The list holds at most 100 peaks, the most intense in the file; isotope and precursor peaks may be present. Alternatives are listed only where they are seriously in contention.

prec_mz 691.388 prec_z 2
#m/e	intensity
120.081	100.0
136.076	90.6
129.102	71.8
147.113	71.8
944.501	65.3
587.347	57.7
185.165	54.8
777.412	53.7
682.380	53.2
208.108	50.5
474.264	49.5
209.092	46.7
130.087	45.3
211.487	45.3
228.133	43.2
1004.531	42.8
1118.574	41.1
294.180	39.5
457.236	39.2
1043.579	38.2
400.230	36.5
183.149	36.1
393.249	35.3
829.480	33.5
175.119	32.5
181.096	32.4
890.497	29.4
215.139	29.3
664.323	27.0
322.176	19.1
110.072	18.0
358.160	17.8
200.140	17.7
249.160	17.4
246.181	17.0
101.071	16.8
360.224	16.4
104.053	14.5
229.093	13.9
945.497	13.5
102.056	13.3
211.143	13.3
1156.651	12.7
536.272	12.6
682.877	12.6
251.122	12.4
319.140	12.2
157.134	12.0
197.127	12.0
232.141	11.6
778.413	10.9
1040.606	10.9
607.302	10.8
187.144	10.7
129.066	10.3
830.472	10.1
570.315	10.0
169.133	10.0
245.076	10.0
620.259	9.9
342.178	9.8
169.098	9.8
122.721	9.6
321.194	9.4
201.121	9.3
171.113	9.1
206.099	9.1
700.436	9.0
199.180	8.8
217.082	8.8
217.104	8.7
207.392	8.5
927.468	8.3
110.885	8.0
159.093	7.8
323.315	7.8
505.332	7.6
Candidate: QPIVDEIINNVK - 99%
Formula: C61H104N16O20; Matched intensity: 60%; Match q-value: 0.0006; Residues the ladder does not order: Q1-P2
Ion assignments:
  101.071 a1
  102.056 immonium E
  129.102 y1-H2O
  130.087 y1-NH3
  147.113 y1
  183.149 int PI-CO
  200.140 int IN-CO
  208.108 b2-H2O
  209.092 b2-NH3
  211.143 int PI
  217.082 int DE-CO
  228.133 int IN
  229.093 int NN
  245.076 int DE
  246.181 y2
  321.194 b3-H2O
  322.176 b3-NH3
  342.178 int INN
  358.160 int DEI
  360.224 y3
  457.236 y4-NH3
  474.264 y4
  536.272 b5-NH3
  570.315 y5-NH3
  587.347 y5
  664.323 b6-H2O
  682.380 precursor-H2O++
  682.877 precursor-H2O++ iso1
  700.436 y6
  777.412 b7-H2O
  778.413 b7-H2O iso1
  829.480 y7
  830.472 y7 iso1
  890.497 b8-H2O
  927.468 y8-NH3
  944.501 y8
  945.497 y8 iso1
  1004.531 b9-H2O
  1043.579 y9
  1118.574 b10-H2O
  1156.651 y10

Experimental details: Sample conditions: organism: human gut metagenome; material: feces. The protease used was trypsin. Note that the instrument was Q Exactive HF.